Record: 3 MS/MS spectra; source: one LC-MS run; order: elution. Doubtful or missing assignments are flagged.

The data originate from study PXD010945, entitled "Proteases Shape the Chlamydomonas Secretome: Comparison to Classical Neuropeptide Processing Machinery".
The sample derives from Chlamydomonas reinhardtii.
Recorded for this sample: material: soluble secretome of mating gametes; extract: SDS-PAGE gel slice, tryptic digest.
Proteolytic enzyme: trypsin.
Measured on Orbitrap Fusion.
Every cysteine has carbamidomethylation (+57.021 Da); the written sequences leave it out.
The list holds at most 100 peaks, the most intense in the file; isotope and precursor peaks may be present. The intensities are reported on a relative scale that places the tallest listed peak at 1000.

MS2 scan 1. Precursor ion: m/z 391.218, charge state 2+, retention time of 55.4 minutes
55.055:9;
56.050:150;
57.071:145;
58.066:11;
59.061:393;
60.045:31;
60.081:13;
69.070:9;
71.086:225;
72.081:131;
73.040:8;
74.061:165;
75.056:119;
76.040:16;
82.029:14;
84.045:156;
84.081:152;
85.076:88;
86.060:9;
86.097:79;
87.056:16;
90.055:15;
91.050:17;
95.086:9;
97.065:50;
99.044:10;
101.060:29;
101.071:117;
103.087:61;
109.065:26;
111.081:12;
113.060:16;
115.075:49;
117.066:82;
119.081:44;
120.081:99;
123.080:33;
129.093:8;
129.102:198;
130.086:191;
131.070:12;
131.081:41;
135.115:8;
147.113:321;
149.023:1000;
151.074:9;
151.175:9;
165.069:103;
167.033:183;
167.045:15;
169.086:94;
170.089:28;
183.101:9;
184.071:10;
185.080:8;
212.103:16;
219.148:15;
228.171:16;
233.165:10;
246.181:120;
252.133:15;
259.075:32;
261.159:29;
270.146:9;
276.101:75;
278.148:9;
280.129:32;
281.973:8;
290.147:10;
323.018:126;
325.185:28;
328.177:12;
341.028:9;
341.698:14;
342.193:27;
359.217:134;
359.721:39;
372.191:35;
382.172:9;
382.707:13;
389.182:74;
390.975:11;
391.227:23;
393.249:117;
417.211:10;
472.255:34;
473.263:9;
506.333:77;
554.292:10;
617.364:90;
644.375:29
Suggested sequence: unassigned
Measured neutral mass: 780.421 Da

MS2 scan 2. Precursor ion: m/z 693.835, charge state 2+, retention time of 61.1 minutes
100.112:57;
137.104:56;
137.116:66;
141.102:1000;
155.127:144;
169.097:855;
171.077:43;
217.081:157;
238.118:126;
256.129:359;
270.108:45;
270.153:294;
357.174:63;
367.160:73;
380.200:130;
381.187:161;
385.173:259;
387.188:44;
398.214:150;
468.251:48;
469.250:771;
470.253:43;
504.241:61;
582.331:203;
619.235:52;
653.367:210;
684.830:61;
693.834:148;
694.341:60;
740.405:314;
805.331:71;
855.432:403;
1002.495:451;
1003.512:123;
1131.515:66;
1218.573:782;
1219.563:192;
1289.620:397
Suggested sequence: no reliable match
Measured neutral mass: 1385.655 Da

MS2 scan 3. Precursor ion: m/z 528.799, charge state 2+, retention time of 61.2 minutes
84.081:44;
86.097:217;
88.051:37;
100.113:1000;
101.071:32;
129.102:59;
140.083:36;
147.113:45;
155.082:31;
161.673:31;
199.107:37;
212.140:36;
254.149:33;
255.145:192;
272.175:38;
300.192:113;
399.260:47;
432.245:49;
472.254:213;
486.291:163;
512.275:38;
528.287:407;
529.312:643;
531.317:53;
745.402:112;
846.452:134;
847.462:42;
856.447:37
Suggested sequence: unidentified
Measured neutral mass: 1055.583 Da